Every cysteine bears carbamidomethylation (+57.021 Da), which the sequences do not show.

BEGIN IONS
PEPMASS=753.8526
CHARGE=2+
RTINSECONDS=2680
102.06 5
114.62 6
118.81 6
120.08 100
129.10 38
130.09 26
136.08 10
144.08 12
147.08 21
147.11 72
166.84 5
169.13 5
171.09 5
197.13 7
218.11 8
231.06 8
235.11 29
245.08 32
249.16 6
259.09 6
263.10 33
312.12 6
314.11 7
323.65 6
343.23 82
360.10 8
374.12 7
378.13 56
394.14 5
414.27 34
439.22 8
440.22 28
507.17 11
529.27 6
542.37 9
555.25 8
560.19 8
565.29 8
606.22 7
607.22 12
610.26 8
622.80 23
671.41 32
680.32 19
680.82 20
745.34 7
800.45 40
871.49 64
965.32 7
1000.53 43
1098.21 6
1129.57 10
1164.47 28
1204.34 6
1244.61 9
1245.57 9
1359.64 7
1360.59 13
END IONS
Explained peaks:
120.08 → F immonium
343.23 → y3
147.11 → y1
871.49 → y8
378.13 → b3
1000.53 → y9
800.45 → y7
129.10 → y1-H2O
414.27 → y4
263.10 → b2
245.08 → int DE
671.41 → y6
235.11 → a2
1164.47 → b10
130.09 → y1-NH3
622.80 → y11++
680.32 → y12++
1360.59 → b12
507.17 → b4
1129.57 → y10
542.37 → y5
1244.61 → y11
360.10 → int DDE
565.29 → y10++
231.06 → int DD
1359.64 → y12
374.12 → int DEE
745.34 → parent-NH3++
197.13 → int PV
259.09 → int EE
102.06 → E immonium
169.13 → int PV-CO
Leading candidate: FDDEEAEEKAPVK (99%)
Intensity explained: 79%; Source protein: Nucleophosmin (NPM1, P06748); Protein positions: 181-193; Stretches of unproven order: P11-V12

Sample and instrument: The sample was sourced from Homo sapiens. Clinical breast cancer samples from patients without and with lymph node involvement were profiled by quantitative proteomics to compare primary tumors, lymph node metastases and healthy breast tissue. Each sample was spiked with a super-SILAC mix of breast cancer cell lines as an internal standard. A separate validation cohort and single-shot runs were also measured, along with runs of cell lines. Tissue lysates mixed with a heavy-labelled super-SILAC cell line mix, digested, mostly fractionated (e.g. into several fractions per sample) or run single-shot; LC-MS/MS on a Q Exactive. Experimental condition: strain: MCF7; material: cell line. For these spectra the fragmentation method was HCD.